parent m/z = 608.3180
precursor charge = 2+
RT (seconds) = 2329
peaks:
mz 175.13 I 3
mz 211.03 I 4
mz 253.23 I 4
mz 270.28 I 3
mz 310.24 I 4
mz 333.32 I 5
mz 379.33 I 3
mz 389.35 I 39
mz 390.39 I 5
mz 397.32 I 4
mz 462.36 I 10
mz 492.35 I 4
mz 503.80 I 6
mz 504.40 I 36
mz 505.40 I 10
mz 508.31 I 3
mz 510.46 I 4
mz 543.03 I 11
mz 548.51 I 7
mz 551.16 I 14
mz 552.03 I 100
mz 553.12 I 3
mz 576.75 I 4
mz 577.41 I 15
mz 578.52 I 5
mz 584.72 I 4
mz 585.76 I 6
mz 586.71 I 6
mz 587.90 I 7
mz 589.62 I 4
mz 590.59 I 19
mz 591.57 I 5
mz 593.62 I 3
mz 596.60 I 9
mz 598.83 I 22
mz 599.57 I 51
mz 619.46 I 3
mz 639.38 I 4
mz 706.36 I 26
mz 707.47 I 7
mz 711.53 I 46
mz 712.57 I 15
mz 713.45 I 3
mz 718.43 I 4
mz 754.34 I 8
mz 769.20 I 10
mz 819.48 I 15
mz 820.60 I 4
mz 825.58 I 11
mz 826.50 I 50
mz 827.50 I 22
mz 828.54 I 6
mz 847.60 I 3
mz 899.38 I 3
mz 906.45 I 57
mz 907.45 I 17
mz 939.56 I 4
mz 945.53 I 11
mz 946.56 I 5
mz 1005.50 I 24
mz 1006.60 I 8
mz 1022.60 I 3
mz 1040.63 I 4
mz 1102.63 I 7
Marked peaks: 175.13 -> y1 +R; 333.32 -> y3 +AS; 462.36 -> y4 +E; 577.41 -> y5 +D; 706.36 -> y6 +E; 819.48 -> y7 +L; 906.45 -> y8 +S; 1005.50 -> y9 +V; 1102.63 -> y10 +P; 552.03 -> y10++; 310.24 -> b3 +IPV; 397.32 -> b4 +S; 510.46 -> b5 +L; 639.38 -> b6 +E; 754.34 -> b7 +D; 543.03 -> y10-H2O++; 379.33 -> b4-H2O; 492.35 -> b5-H2O; 599.57 -> precursor-H2O++; 578.52 -> y5 isotope; 707.47 -> y6 isotope; 820.60 -> y7 isotope; 907.45 -> y8 isotope; 1006.60 -> y9 isotope
Call: IPVSLEDEASR (99%)
Elemental formula: C51H86N14O20; Precursor error: +5.9 ppm; Matched intensity: 48%; Backbone bonds with an ion: 9 of 10; Measured neutral mass: 1214.621 Da

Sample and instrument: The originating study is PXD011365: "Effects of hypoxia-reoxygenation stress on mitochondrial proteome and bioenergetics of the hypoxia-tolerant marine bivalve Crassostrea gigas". Sampled organism(s): Magallana gigas. Sample details: material: gill mitochondria. Proteins were subjected to digestion with trypsin. Method used for fragmentation: CID. Fragment tolerance: 0.5 m/z.